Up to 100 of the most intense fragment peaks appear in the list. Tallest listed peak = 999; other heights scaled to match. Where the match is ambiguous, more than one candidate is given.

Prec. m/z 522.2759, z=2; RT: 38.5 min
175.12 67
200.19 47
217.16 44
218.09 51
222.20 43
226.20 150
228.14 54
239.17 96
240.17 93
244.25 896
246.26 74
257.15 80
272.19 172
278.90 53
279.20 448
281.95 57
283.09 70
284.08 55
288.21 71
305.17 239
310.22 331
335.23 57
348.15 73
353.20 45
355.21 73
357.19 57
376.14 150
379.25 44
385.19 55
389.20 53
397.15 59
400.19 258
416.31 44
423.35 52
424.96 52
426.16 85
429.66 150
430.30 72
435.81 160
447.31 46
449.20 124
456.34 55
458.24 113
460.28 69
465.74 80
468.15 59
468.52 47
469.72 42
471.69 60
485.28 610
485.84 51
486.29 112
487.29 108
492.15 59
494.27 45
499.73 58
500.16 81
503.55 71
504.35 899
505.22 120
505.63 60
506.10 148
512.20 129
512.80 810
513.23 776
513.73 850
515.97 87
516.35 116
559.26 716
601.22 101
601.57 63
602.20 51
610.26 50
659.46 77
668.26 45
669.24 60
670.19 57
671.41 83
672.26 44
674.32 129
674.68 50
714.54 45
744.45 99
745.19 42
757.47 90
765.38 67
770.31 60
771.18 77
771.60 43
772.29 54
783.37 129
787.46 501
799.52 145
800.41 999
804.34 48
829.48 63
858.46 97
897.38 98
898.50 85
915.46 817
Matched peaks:
244.25: y2+ +PK
559.26: y4+ +WE
674.32: y5+ +D
787.46: y6+ +L
915.46: y7+ +Q
458.24: y7++
257.15: b2+ +KQ
485.28: b4+ +LD
671.41: b5+ +W
800.41: b6+ +E
897.38: b7+ +P
226.20: y2-H2O+
355.21: y3-H2O+
239.17: b2-H2O+
353.20: b3-NH3+
783.37: b6-NH3+
449.20: b7++ or y7-H2O++
512.80: p-H2O++
672.26: b5+ 13C
Rank 1: KQLDWEPK (confidence 99%)
Modified residues: none
Theoretical neutral mass: 1042.5447 Da
Mass error: -7.2 ppm
Explained intensity: 41%
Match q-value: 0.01
Source protein: NAD-dependent epimerase/dehydratase domain-containing protein (AB1Y20_002882, A0AB34J9V3)
Residues: 332-339
Precursor neutral mass: 1042.537 Da
Residues the ladder does not order: none

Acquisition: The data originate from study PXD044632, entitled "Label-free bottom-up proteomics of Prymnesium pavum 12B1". In terms of species, the sample is from Prymnesium parvum. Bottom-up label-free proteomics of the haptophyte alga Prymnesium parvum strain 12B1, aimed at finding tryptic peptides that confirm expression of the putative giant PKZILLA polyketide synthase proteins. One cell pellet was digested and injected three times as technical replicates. The sample: strain: 12B1; material: lyophilized cell pellet; extract: tryptic peptides (urea/SDS lysate). Protein digestion was performed with trypsin. The measurements used Orbitrap Fusion as the mass spectrometer and CID for fragmentation. MS2 resolution: low (0.5 m/z tolerance).